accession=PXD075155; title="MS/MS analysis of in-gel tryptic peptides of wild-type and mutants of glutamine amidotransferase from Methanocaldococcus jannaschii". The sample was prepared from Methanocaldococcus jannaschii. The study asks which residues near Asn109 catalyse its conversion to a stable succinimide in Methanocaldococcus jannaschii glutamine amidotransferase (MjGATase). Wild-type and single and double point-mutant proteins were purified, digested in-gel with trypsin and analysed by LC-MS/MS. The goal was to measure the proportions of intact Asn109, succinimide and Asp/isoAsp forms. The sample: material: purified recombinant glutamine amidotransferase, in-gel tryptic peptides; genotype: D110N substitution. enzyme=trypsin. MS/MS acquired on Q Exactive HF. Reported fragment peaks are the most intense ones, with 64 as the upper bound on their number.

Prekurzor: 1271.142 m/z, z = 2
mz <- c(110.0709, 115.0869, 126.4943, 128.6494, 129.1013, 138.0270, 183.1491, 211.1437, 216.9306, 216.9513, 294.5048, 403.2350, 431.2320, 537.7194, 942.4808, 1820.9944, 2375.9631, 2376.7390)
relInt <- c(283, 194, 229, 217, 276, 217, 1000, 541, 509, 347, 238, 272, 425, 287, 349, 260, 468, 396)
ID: PIYGVQFHPEVAHTEYGNEILK, 60%
Neutral mass: 2540.269 Da
Fragment annotation: 211.1437: b2, 431.2320: b4, 942.4808: b8, 129.1013: y1-H2O, 183.1491: a2, 403.2350: a4, 110.0709: H immonium